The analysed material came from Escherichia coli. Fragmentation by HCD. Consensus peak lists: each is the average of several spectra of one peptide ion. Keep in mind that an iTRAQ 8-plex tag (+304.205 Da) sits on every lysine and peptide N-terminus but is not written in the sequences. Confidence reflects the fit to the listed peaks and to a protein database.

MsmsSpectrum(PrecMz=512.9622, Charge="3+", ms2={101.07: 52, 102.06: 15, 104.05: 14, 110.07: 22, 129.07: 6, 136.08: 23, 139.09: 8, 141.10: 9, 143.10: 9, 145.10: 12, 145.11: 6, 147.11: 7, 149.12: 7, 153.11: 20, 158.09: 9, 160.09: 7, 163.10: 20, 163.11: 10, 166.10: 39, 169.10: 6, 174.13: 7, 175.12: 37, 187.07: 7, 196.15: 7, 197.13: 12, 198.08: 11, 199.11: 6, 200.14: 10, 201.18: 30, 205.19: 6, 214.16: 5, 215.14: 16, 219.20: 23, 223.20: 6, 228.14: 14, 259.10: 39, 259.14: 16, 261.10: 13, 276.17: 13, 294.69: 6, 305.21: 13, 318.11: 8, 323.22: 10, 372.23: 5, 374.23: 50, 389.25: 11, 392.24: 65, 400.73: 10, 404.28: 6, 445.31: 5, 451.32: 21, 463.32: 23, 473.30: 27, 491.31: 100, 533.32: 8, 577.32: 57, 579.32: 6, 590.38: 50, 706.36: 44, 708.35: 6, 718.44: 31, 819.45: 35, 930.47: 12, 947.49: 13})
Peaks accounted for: 175.12 (y1); 276.17 (y2); 389.25 (y3); 577.32 (y5); 706.36 (y6); 819.45 (y7); 947.49 (y8); 392.24 (b1); 491.31 (b2); 590.38 (b3); 718.44 (b4); 158.09 (y1-NH3); 259.14 (y2-NH3); 372.23 (y3-NH3); 930.47 (y8-NH3); 473.30 (b2-H2O); 463.32 (a2); 187.07 (internal EG); 197.13 (internal LT-H2O); 200.14 (internal VQ-CO); 215.14 (internal LT); 228.14 (internal VQ); 318.11 (internal EGM); 101.07 (immonium Q); 102.06 (immonium E); 104.05 (immonium M); 305.21 (whole tag)
Likeliest peptide: SVVQIEGMLTR [confident, 99%]
PTMs: only the fixed ones
Elemental formula: C59[13C]7H117N18[15N]O20S
Theoretical neutral mass: 1535.8648 Da
Cleavages seen: 9 of 10
From protein: Glycine dehydrogenase (decarboxylating) (gcvP, P33195)
Protein positions: 738-748